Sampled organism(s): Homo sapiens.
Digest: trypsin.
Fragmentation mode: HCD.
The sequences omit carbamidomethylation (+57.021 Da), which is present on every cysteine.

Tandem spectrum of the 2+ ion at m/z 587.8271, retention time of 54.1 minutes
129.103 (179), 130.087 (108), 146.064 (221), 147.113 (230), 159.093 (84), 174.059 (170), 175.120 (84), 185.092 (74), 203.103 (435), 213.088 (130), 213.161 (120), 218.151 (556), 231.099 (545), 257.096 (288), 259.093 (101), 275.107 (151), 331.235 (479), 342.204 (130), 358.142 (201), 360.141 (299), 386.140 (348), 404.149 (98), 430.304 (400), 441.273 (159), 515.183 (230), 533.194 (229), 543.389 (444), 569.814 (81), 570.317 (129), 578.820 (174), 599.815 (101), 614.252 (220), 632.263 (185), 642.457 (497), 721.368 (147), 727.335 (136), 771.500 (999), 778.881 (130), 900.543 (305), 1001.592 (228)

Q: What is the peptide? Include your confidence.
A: (ac)-MTEEVIVIAK (prob. 0.99)

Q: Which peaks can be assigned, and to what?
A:
- y1, 147.113
- y2, 218.151
- y3, 331.235
- y4, 430.304
- y5, 543.389
- y6, 642.457
- y7, 771.500
- y8, 900.543
- y9, 1001.592
- b1, 174.059
- b2, 275.107
- b3, 404.149
- b4, 533.194
- b5, 632.263
- y1-H2O, 129.103
- y1-NH3, 130.087
- b2-H2O, 257.096
- b3-H2O, 386.140
- b4-H2O, 515.183
- b5-H2O, 614.252
- b6-H2O, 727.335
- a1, 146.064
- precursor-H2O^2+, 578.820
- internal TE-CO, 203.103
- internal TE-H2O, 213.088
- internal VI, 213.161
- internal TE, 231.099
- internal EE, 259.093
- internal EVI, 342.204
- internal TEE, 360.141
- internal EVIV, 441.273

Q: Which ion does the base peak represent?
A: Peak at m/z 771.500, assigned y7: the last 7 residues (EVIVIAK), charge 1+.

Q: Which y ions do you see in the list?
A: y1, y2, y3, y4, y5, y6, y7, y8 and y9.